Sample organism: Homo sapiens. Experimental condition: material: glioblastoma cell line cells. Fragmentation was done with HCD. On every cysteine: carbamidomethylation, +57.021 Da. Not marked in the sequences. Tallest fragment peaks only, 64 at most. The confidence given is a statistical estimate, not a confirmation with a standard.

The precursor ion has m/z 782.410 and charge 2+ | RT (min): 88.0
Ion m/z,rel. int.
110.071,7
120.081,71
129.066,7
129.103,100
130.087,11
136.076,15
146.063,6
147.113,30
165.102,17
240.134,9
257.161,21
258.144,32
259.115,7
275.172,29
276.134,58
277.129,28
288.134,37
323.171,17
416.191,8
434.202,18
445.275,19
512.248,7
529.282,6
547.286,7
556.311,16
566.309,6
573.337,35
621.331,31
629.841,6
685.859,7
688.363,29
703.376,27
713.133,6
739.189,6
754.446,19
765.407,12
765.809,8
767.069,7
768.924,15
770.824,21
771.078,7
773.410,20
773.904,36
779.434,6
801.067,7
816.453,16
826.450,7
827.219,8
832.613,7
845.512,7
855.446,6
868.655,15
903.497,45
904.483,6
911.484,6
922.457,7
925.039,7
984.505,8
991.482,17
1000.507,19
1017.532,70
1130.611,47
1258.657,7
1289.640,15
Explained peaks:
147.113	y1
275.172	y2
445.275	y4
573.337	y5
688.363	y6
816.453	y7
903.497	y8
1017.532	y9
1130.611	y10
1258.657	y11
629.841	y11++
703.376	y12++
434.202	b4
547.286	b5
991.482	b9
1289.640	b12
129.103	y1-H2O
130.087	y1-NH3
257.161	y2-H2O
258.144	y2-NH3
556.311	y5-NH3
1000.507	y9-NH3
621.331	y11-NH3++
288.134	b3-H2O
416.191	b4-H2O
529.282	b5-H2O
773.410	parent-H2O++
773.904	parent-NH3++
276.134	FQ internal
120.081	Imm-F
Interpretation: GTFQLNSKDQGLQK (prob. 99%)
Elemental formula: C67H110N20O23
From protein: Intermembrane lipid transfer protein VPS13C (VPS13C, Q709C8)